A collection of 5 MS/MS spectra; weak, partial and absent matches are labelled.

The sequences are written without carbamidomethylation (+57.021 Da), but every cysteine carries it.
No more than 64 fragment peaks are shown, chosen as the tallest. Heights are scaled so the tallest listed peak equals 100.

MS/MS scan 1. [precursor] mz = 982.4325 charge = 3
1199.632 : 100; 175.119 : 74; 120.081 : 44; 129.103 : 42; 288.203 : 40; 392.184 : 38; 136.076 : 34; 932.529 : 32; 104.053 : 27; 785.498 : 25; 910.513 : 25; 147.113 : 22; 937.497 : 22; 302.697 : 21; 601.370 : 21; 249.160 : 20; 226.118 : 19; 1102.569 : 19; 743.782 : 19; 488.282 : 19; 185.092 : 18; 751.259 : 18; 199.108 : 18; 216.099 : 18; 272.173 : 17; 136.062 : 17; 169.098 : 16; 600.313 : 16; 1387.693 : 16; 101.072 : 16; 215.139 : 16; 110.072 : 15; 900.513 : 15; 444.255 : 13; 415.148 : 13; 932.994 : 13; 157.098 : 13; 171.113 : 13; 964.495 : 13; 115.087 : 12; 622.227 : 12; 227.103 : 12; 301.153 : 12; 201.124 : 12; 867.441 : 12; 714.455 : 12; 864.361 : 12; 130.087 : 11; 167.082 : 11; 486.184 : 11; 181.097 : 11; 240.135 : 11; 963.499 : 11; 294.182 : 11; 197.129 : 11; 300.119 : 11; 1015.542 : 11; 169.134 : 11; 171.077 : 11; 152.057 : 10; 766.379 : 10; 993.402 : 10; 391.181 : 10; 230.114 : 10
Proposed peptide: TPS(ph)QQELEMTNM(ox)AGMPSDDALLAEIR at M+1
Estimated confidence: low, 55%
Alternatives: TPS(ph)QQELEM(ox)TNMAGMPSDDALLAEIR at M+1 - very low, 25%; T(ph)PSQQELEM(ox)TNMAGMPSDDALLAEIR at M+1 - very low, 15%
Localization is not certain.
Annotated peaks for the first candidate:
1199.632 : 100 "y11"; 175.119 : 74 "y1"; 120.081 : 44 "?"; 129.103 : 42 "?"; 288.203 : 40 "y2"; 392.184 : 38 "?"; 136.076 : 34 "?"; 932.529 : 32 "?"; 104.053 : 27 "imm. M"; 785.498 : 25 "y7"; 910.513 : 25 "?"; 147.113 : 22 "?"; 937.497 : 22 "?"; 302.697 : 21 "?"; 601.370 : 21 "y5"; 249.160 : 20 "?"; 226.118 : 19 "?"; 1102.569 : 19 "y10"; 743.782 : 19 "?"; 488.282 : 19 "y4"; 185.092 : 18 "internal-PS"; 751.259 : 18 "b6"; 199.108 : 18 "b2"; 216.099 : 18 "internal-TN"; 272.173 : 17 "?"; 136.062 : 17 "?"; 169.098 : 16 "?"; 600.313 : 16 "y11(2+)"; 1387.693 : 16 "y13"; 101.072 : 16 "imm. Q"; 215.139 : 16 "?"; 110.072 : 15 "?"; 900.513 : 15 "y8"; 444.255 : 13 "?"; 415.148 : 13 "internal-PSDD"; 932.994 : 13 "?"; 157.098 : 13 "internal-PS-CO"; 171.113 : 13 "a2"; 964.495 : 13 "?"; 115.087 : 12 "?"; 622.227 : 12 "b5"; 227.103 : 12 "?"; 301.153 : 12 "?"; 201.124 : 12 "?"; 867.441 : 12 "?"; 714.455 : 12 "y6"; 864.361 : 12 "b7"; 130.087 : 11 "?"; 167.082 : 11 "internal-PS-H2O"; 486.184 : 11 "internal-PSDDA"; 181.097 : 11 "b2-H2O"; 240.135 : 11 "?"; 963.499 : 11 "?"; 294.182 : 11 "?"; 197.129 : 11 "?"; 300.119 : 11 "internal-PSD"; 1015.542 : 11 "y9"; 169.134 : 11 "?"; 171.077 : 11 "?"; 152.057 : 10 "?"; 766.379 : 10 "b7-H3PO4"; 993.402 : 10 "b8"; 391.181 : 10 "?"; 230.114 : 10 "?"

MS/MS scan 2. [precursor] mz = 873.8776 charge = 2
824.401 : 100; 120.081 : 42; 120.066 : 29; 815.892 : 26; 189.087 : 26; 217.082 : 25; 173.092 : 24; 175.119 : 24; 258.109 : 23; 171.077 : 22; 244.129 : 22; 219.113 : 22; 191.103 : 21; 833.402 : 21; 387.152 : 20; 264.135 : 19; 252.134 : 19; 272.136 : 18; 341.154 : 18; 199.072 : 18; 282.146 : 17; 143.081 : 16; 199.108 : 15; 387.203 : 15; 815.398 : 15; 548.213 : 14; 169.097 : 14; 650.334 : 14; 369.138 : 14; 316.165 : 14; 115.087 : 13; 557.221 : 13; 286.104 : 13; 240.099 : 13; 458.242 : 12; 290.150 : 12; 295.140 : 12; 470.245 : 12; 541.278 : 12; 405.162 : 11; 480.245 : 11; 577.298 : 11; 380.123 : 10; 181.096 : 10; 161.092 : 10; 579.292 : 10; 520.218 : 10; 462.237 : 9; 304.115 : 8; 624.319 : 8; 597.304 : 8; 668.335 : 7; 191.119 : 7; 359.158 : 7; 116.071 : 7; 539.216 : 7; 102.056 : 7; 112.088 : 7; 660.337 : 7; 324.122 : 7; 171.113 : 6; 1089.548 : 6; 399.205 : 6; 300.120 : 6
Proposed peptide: STSESTPTPTT(ph)PAFAAT
Estimated confidence: low, 40%
Alternatives: STSESTPT(ph)PTTPAFAAT - very low, 30%; STSEST(ph)PTPTTPAFAAT - very low, 10%
Localization is not certain.
Annotated peaks for the first candidate:
824.401 : 100 "?"; 120.081 : 42 "imm. F"; 120.066 : 29 "y1"; 815.892 : 26 "?"; 189.087 : 26 "b2"; 217.082 : 25 "?"; 173.092 : 24 "y2-H2O"; 175.119 : 24 "?"; 258.109 : 23 "b3-H2O"; 171.077 : 22 "b2-H2O"; 244.129 : 22 "y3-H2O"; 219.113 : 22 "?"; 191.103 : 21 "y2"; 833.402 : 21 "?"; 387.152 : 20 "b4-H2O"; 264.135 : 19 "?"; 252.134 : 19 "?"; 272.136 : 18 "?"; 341.154 : 18 "?"; 199.072 : 18 "?"; 282.146 : 17 "?"; 143.081 : 16 "?"; 199.108 : 15 "?"; 387.203 : 15 "internal-PAFA"; 815.398 : 15 "?"; 548.213 : 14 "internal-PTT(ph)PA"; 169.097 : 14 "?"; 650.334 : 14 "?"; 369.138 : 14 "?"; 316.165 : 14 "internal-PAF"; 115.087 : 13 "?"; 557.221 : 13 "?"; 286.104 : 13 "internal-SES-H2O"; 240.099 : 13 "?"; 458.242 : 12 "internal-PAFAA"; 290.150 : 12 "internal-AFA"; 295.140 : 12 "?"; 470.245 : 12 "?"; 541.278 : 12 "?"; 405.162 : 11 "b4"; 480.245 : 11 "y5"; 577.298 : 11 "y6"; 380.123 : 10 "internal-PTT(ph)"; 181.096 : 10 "?"; 161.092 : 10 "a2"; 579.292 : 10 "?"; 520.218 : 10 "?"; 462.237 : 9 "y5-H2O"; 304.115 : 8 "internal-SES"; 624.319 : 8 "?"; 597.304 : 8 "?"; 668.335 : 7 "?"; 191.119 : 7 "?"; 359.158 : 7 "?"; 116.071 : 7 "?"; 539.216 : 7 "?"; 102.056 : 7 "y1-H2O"; 112.088 : 7 "?"; 660.337 : 7 "y7-H3PO4"; 324.122 : 7 "?"; 171.113 : 6 "?"; 1089.548 : 6 "?"; 399.205 : 6 "?"; 300.120 : 6 "?"

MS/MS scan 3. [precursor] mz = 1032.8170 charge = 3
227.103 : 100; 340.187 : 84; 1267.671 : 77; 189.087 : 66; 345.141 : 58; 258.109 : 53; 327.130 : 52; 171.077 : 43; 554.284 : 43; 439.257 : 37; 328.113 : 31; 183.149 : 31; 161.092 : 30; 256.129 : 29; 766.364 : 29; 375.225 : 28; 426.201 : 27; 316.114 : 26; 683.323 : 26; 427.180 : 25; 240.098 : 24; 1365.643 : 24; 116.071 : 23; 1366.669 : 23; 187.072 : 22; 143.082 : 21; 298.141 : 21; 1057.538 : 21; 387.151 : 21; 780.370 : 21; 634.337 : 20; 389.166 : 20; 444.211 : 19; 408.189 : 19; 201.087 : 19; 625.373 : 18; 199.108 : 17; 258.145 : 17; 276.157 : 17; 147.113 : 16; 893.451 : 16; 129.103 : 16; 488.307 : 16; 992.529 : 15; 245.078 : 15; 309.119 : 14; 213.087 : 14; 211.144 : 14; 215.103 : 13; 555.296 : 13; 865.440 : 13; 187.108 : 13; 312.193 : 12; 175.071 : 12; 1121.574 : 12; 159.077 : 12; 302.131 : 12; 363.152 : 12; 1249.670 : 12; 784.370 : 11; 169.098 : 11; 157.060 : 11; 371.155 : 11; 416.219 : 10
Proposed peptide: STSSVDAEAPEIVDETVPLSES(ph)FHIVEK at M+1
Estimated confidence: low, 55%
Alternatives: STSSVDAEAPEIVDETVPLS(ph)ESFHIVEK at M+1 - very low, 35%
Localization is not certain.
Annotated peaks for the first candidate:
227.103 : 100 "?"; 340.187 : 84 "internal-PEI"; 1267.671 : 77 "y11-H3PO4"; 189.087 : 66 "b2"; 345.141 : 58 "b4-H2O"; 258.109 : 53 "b3-H2O"; 327.130 : 52 "?"; 171.077 : 43 "b2-H2O"; 554.284 : 43 "internal-PEIVD"; 439.257 : 37 "internal-PEIV"; 328.113 : 31 "?"; 183.149 : 31 "?"; 161.092 : 30 "a2"; 256.129 : 29 "?"; 766.364 : 29 "?"; 375.225 : 28 "y3"; 426.201 : 27 "?"; 316.114 : 26 "internal-DAE"; 683.323 : 26 "y11(2+)"; 427.180 : 25 "internal-EAPE"; 240.098 : 24 "?"; 1365.643 : 24 "y11"; 116.071 : 23 "?"; 1366.669 : 23 "?"; 187.072 : 22 "?"; 143.082 : 21 "?"; 298.141 : 21 "internal-EAP"; 1057.538 : 21 "y9-H3PO4"; 387.151 : 21 "internal-DAEA"; 780.370 : 21 "?"; 634.337 : 20 "y11-H3PO4(2+)"; 389.166 : 20 "internal-SSVD"; 444.211 : 19 "b5-H2O"; 408.189 : 19 "?"; 201.087 : 19 "?"; 625.373 : 18 "y5"; 199.108 : 17 "?"; 258.145 : 17 "y2-H2O"; 276.157 : 17 "y2"; 147.113 : 16 "y1"; 893.451 : 16 "?"; 129.103 : 16 "y1-H2O"; 488.307 : 16 "y4"; 992.529 : 15 "?"; 245.078 : 15 "?"; 309.119 : 14 "?"; 213.087 : 14 "?"; 211.144 : 14 "?"; 215.103 : 13 "?"; 555.296 : 13 "?"; 865.440 : 13 "?"; 187.108 : 13 "?"; 312.193 : 12 "?"; 175.071 : 12 "?"; 1121.574 : 12 "?"; 159.077 : 12 "?"; 302.131 : 12 "?"; 363.152 : 12 "b4"; 1249.670 : 12 "?"; 784.370 : 11 "?"; 169.098 : 11 "?"; 157.060 : 11 "?"; 371.155 : 11 "?"; 416.219 : 10 "?"

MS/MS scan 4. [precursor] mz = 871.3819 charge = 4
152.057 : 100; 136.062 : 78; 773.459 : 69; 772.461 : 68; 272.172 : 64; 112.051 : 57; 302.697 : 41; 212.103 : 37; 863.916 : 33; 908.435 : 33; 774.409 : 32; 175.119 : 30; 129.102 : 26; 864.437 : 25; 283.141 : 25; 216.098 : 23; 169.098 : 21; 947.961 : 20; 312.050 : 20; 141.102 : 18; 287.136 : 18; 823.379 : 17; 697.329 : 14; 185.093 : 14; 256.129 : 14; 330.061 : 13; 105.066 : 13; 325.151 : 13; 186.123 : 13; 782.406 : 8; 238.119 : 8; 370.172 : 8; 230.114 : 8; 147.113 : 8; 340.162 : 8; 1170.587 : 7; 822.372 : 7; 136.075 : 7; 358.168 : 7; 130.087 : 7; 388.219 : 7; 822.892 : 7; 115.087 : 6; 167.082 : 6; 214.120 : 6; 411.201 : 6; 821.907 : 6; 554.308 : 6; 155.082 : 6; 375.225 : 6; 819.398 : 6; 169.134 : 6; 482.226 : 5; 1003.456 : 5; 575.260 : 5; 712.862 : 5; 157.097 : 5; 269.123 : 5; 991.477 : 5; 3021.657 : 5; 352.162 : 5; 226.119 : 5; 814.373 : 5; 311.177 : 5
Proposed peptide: SQAAAAS(ph)GASS(ph)PAPNASPAPASSAYNKPYTGDVEK at M+2
Estimated confidence: low, 50%
Alternatives: SQAAAASGAS(ph)S(ph)PAPNASPAPASSAYNKPYTGDVEK at M+2 - very low, 15%; SQAAAASGASS(ph)PAPNAS(ph)PAPASSAYNKPYTGDVEK at M+2 - very low, 10%; SQAAAAS(ph)GAS(ph)SPAPNASPAPASSAYNKPYTGDVEK at M+2 - very low, 10%
Localization is not certain.
Annotated peaks for the first candidate:
152.057 : 100 "?"; 136.062 : 78 "?"; 773.459 : 69 "?"; 772.461 : 68 "?"; 272.172 : 64 "?"; 112.051 : 57 "?"; 302.697 : 41 "?"; 212.103 : 37 "?"; 863.916 : 33 "y16(2+)"; 908.435 : 33 "y8"; 774.409 : 32 "?"; 175.119 : 30 "?"; 129.102 : 26 "y1-H2O"; 864.437 : 25 "?"; 283.141 : 25 "?"; 216.098 : 23 "b2"; 169.098 : 21 "?"; 947.961 : 20 "y18(2+)"; 312.050 : 20 "?"; 141.102 : 18 "?"; 287.136 : 18 "b3"; 823.379 : 17 "?"; 697.329 : 14 "b9-H3PO4"; 185.093 : 14 "?"; 256.129 : 14 "?"; 330.061 : 13 "?"; 105.066 : 13 "?"; 325.151 : 13 "?"; 186.123 : 13 "?"; 782.406 : 8 "?"; 238.119 : 8 "?"; 370.172 : 8 "?"; 230.114 : 8 "?"; 147.113 : 8 "y1"; 340.162 : 8 "b4-H2O"; 1170.587 : 7 "?"; 822.372 : 7 "?"; 136.075 : 7 "imm. Y"; 358.168 : 7 "b4"; 130.087 : 7 "y1-NH3"; 388.219 : 7 "?"; 822.892 : 7 "?"; 115.087 : 6 "?"; 167.082 : 6 "?"; 214.120 : 6 "?"; 411.201 : 6 "b5-H2O"; 821.907 : 6 "?"; 554.308 : 6 "?"; 155.082 : 6 "?"; 375.225 : 6 "y3"; 819.398 : 6 "?"; 169.134 : 6 "?"; 482.226 : 5 "?"; 1003.456 : 5 "?"; 575.260 : 5 "?"; 712.862 : 5 "?"; 157.097 : 5 "?"; 269.123 : 5 "b3-H2O"; 991.477 : 5 "y19(2+)"; 3021.657 : 5 "?"; 352.162 : 5 "?"; 226.119 : 5 "?"; 814.373 : 5 "?"; 311.177 : 5 "?"

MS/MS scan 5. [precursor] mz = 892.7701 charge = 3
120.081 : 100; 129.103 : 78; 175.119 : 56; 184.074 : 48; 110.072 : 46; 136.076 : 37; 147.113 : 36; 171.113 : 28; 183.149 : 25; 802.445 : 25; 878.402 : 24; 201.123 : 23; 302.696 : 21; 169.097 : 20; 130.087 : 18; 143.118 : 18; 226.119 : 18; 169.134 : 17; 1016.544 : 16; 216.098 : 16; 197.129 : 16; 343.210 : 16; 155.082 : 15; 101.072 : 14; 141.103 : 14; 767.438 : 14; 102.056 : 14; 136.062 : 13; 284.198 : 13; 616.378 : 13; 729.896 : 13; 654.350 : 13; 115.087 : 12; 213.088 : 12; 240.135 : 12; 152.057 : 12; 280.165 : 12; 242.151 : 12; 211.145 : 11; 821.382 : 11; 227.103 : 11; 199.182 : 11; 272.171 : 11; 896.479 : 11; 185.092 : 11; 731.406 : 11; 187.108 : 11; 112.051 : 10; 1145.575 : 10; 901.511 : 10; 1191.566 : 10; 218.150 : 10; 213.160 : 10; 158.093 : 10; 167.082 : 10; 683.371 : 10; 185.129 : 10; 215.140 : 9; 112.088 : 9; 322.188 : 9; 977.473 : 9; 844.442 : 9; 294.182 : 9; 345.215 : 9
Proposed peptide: TRDPALLETCDIVVDVGGEYEPAR at M+1
Estimated confidence: fairly high, 90%
Alternatives: none found
Molecular formula: C114H183N31O41S | Calculated mass: 2674.2908 Da | Explained intensity: 20% | Bonds covered: 9 of 23 | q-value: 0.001
Annotated peaks:
120.081 : 100 "?"; 129.103 : 78 "?"; 175.119 : 56 "y1"; 184.074 : 48 "?"; 110.072 : 46 "?"; 136.076 : 37 "imm. Y"; 147.113 : 36 "?"; 171.113 : 28 "?"; 183.149 : 25 "?"; 802.445 : 25 "?"; 878.402 : 24 "y8"; 201.123 : 23 "?"; 302.696 : 21 "?"; 169.097 : 20 "?"; 130.087 : 18 "?"; 143.118 : 18 "?"; 226.119 : 18 "?"; 169.134 : 17 "?"; 1016.544 : 16 "?"; 216.098 : 16 "?"; 197.129 : 16 "?"; 343.210 : 16 "y3"; 155.082 : 15 "?"; 101.072 : 14 "?"; 141.103 : 14 "?"; 767.438 : 14 "b7"; 102.056 : 14 "imm. E"; 136.062 : 13 "?"; 284.198 : 13 "?"; 616.378 : 13 "?"; 729.896 : 13 "?"; 654.350 : 13 "b6"; 115.087 : 12 "?"; 213.088 : 12 "?"; 240.135 : 12 "?"; 152.057 : 12 "?"; 280.165 : 12 "?"; 242.151 : 12 "?"; 211.145 : 11 "?"; 821.382 : 11 "y7"; 227.103 : 11 "?"; 199.182 : 11 "?"; 272.171 : 11 "?"; 896.479 : 11 "b8"; 185.092 : 11 "?"; 731.406 : 11 "?"; 187.108 : 11 "?"; 112.051 : 10 "?"; 1145.575 : 10 "?"; 901.511 : 10 "?"; 1191.566 : 10 "y11"; 218.150 : 10 "?"; 213.160 : 10 "?"; 158.093 : 10 "y1-NH3"; 167.082 : 10 "?"; 683.371 : 10 "?"; 185.129 : 10 "?"; 215.140 : 9 "?"; 112.088 : 9 "imm. R-NH3"; 322.188 : 9 "?"; 977.473 : 9 "y9"; 844.442 : 9 "?"; 294.182 : 9 "?"; 345.215 : 9 "?"

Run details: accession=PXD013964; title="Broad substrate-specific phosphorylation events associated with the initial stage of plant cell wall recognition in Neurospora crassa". The sample was sourced from Neurospora crassa. Digestion protease: trypsin. Which instrument? Q Exactive.